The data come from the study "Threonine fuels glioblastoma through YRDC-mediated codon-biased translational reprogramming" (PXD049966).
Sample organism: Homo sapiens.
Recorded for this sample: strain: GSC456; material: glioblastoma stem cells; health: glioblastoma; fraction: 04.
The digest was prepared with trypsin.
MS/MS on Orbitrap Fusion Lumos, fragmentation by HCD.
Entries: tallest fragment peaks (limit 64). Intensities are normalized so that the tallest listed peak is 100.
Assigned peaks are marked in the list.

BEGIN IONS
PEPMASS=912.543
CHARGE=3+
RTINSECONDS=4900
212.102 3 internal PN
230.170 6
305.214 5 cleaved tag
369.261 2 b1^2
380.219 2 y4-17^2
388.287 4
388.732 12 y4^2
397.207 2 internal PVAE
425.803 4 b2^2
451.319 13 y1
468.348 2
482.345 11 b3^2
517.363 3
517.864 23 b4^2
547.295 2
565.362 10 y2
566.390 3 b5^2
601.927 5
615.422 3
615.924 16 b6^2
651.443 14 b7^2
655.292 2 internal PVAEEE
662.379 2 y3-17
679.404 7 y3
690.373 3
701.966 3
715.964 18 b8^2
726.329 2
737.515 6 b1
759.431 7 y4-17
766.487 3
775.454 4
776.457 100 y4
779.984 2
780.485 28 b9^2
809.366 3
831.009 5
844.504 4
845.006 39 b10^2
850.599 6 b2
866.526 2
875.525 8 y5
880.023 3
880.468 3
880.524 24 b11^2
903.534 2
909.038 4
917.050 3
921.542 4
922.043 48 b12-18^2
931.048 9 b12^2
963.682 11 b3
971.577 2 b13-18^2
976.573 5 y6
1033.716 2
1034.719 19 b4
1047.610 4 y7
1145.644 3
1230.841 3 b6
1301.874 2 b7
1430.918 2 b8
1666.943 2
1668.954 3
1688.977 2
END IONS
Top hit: [TMTpro]-K[TMTpro]LIAPVAEEEATVPNNK[TMTpro] (confident, 99%)
PTMs: a TMTpro tag on the N-terminus, a TMTpro tag on K1 and a TMTpro tag on K17
Formula: C104[13C]21H210N24[15N]6O36
Monoisotopic mass: 2734.6051 Da
From protein: L-lactate dehydrogenase B chain (LDHB, P07195)
Residues: 7-23
Precursor neutral mass: 2734.607 Da
Cleavage: one end was not made by the enzyme
Order taken from the database: none